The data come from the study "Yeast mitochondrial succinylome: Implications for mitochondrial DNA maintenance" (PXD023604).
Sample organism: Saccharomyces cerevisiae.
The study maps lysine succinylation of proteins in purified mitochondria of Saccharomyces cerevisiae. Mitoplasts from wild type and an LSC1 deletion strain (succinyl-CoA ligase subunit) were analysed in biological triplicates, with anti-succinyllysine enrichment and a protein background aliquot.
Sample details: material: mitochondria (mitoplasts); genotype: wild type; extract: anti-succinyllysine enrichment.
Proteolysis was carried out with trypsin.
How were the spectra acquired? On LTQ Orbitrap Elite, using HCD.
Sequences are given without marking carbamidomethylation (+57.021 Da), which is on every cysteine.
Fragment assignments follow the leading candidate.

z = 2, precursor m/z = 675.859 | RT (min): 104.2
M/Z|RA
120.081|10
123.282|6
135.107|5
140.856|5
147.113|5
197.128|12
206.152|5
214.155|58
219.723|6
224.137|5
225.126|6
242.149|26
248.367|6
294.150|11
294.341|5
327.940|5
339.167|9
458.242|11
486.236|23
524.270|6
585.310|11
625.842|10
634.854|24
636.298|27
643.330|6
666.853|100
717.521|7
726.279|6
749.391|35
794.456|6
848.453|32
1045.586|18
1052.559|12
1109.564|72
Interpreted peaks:
- y1 +K, 147.113
- y2 +M[Oxidation], 294.150
- y4 +NK[Succinyl], 636.298
- y5 +L, 749.391
- y6 +V, 848.453
- y8 +GF, 1052.559
- y9 +G, 1109.564
- b2 +QI, 242.149
- b2-H2O, 224.137
- b2-NH3, 225.126
- b4-NH3, 339.167
- b5-NH3, 486.236
- b6-NH3, 585.310
- a2, 214.155
- p-H2O 2+, 666.853
- F immonium, 120.081
Proposed peptide: QIGGFVLNK[Succinyl]M[Oxidation]K, probability 0.90
Calculated monoisotopic mass: 1349.7013 Da
Bonds covered: 7 of 10
Protein: Import motor subunit, mitochondrial (SSC1, P0CS90)
Position in protein: 142-152
Precursor neutral mass: 1349.703 Da
Termini: one end was not made by the enzyme
Order taken from the database: Q1-I2, G4-F5, N8-K9